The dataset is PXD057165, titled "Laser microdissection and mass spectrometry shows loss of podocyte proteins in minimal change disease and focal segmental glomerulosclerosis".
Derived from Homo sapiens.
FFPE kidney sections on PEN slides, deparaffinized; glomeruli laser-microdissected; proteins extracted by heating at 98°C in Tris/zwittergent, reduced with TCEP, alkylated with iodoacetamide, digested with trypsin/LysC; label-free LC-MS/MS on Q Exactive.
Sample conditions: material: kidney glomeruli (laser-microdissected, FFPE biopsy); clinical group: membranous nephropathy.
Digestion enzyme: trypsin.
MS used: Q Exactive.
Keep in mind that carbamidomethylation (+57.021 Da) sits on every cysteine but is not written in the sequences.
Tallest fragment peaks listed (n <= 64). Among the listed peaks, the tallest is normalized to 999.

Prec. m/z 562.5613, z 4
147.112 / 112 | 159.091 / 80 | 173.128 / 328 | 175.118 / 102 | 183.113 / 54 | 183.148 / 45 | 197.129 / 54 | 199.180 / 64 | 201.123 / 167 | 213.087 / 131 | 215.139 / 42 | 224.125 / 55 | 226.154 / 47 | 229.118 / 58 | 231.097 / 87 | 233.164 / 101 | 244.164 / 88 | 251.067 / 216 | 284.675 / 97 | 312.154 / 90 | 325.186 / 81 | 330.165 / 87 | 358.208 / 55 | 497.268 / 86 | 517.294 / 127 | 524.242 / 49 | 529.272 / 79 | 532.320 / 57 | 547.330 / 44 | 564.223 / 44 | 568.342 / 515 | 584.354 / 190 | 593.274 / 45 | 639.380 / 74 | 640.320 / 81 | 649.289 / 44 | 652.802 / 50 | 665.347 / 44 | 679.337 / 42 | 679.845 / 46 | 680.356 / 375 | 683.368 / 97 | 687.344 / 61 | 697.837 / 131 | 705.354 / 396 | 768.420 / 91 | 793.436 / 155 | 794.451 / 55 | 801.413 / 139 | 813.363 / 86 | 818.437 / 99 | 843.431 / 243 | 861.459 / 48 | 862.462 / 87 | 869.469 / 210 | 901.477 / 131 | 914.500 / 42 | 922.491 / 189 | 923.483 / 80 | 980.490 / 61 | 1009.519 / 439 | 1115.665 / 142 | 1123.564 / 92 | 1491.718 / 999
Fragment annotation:
- 175.118: y1
- 584.354: y5
- 1115.665: y10
- 679.337: b6
- 215.139: a2
Best candidate: LEGHELPNELPAHLLPPSKR
Assignment confidence: possible, 60%
Observed mass: 2246.216 Da